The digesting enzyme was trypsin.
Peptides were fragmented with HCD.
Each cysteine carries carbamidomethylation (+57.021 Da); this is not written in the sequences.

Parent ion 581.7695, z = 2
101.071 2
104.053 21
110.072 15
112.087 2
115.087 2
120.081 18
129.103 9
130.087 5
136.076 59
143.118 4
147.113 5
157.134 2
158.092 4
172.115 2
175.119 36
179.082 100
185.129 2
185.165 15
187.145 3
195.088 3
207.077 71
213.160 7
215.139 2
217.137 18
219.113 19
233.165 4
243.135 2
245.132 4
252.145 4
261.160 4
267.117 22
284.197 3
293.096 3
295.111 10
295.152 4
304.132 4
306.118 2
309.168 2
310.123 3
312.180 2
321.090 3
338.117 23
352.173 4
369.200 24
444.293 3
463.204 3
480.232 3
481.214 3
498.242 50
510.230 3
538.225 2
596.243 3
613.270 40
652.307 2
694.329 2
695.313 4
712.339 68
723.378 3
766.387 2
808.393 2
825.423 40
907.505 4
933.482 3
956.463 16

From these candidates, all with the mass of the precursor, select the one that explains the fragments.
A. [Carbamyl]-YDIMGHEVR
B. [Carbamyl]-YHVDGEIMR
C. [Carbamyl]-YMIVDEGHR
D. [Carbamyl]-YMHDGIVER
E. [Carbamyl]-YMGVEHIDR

Which one? C, [Carbamyl]-YMIVDEGHR.

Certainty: 99%
Annotated peaks: 104.053 imm. M; 110.072 imm. H; 112.087 imm. R-NH3; 136.076 imm. Y; 158.092 y(1)-NH3; 175.119 y(1); 179.082 a(1); 185.165 int IV-CO; 195.088 int GH; 207.077 b(1); 213.160 int IV; 217.137 int MI-CO; 245.132 int MI; 295.152 y(2)-NH3; 310.123 a(2); 312.180 y(2); 338.117 b(2); 352.173 y(3)-NH3; 369.200 y(3); 480.232 y(4)-H2O; 481.214 y(4)-NH3; 498.242 y(4); 596.243 y(5)-NH3; 613.270 y(5); 694.329 y(6)-H2O; 695.313 y(6)-NH3; 712.339 y(6); 808.393 y(7)-NH3; 825.423 y(7); 956.463 y(8)